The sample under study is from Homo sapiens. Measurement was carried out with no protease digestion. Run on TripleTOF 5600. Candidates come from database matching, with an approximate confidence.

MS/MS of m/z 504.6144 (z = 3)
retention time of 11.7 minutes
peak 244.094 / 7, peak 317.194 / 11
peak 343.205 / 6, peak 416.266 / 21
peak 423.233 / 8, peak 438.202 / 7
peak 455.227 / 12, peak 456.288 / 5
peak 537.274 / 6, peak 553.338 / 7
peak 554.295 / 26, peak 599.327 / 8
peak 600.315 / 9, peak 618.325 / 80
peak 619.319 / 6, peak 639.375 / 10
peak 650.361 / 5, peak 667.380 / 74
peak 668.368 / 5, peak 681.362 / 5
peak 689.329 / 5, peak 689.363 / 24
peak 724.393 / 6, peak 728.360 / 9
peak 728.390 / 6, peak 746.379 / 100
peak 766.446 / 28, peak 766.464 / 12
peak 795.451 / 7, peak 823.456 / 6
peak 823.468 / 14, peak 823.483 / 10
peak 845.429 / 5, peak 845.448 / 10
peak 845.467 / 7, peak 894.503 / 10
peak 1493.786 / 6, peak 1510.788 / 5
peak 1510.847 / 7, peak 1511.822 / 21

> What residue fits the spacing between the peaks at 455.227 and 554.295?
That is a gap of 99.068, so it matches valine (V) (residue mass 99.068).

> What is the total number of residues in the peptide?
15 residues in total.

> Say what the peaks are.
317.194 is y(3) | 416.266 is y(4) | 618.325 is y(6) | 689.363 is y(7) | 746.379 is y(8) | 845.448 is y(9) | 423.233 is y(9)++ | 455.227 is b(4) | 554.295 is b(5) | 667.380 is b(6) | 766.446 is b(7) | 823.468 is b(8) | 894.503 is b(9) | 600.315 is y(6)-H2O | 728.360 is y(8)-H2O | 438.202 is b(4)-NH3 | 537.274 is b(5)-NH3 | 650.361 is b(6)-NH3 | 1511.822 is prec | 244.094 is int. GAD | 553.338 is int. PKDVL

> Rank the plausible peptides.
NPKDVLVGADSVRAA
Confidence: confident

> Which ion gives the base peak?
The signal at m/z 746.379 corresponds to y(8), namely the last 8 residues (GADSVRAA), charge 1+.